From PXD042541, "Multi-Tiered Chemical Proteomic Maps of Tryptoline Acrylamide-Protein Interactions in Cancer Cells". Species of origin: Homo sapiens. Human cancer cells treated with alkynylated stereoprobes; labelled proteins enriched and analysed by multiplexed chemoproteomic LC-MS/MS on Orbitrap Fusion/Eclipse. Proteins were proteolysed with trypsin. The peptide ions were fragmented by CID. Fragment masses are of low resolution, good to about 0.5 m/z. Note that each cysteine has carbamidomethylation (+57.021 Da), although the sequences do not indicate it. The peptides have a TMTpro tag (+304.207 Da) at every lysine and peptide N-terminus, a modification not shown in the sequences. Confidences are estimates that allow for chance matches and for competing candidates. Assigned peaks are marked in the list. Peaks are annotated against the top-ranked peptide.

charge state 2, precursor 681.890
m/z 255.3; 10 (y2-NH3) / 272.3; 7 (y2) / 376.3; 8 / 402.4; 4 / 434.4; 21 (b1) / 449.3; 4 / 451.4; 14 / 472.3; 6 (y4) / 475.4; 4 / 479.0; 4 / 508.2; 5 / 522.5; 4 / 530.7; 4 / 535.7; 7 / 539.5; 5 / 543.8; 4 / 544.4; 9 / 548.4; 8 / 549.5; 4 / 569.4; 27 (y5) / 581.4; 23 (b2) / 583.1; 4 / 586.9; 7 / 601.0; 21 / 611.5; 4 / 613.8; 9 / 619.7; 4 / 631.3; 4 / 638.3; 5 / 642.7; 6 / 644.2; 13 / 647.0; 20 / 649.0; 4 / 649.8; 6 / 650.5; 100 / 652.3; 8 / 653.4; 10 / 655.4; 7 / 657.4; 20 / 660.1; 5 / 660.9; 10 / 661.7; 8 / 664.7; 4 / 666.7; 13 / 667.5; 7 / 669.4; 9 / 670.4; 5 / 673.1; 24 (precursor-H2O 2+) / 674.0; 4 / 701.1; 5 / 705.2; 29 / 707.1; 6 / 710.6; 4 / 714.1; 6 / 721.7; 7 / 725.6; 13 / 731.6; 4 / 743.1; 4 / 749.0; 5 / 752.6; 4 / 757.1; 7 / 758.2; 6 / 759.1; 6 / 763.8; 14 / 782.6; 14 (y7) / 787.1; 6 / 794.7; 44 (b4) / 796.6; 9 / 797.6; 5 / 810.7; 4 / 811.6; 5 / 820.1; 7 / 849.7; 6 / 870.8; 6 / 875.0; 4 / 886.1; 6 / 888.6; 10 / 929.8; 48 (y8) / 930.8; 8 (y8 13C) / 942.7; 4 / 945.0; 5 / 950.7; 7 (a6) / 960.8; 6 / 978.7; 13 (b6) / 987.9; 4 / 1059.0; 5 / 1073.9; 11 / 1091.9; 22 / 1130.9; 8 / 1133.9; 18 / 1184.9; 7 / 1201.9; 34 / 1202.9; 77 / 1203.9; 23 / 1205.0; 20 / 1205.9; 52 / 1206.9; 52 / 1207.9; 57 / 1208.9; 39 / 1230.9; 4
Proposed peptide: EFVNPSLPR (0.98)
Modified residues: only the fixed ones
Chemical formula: C56[13C]7H100N14[15N]2O17
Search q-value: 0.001
From protein: Breast cancer type 1 susceptibility protein (BRCA1, P38398)
Observed mass: 1361.765 Da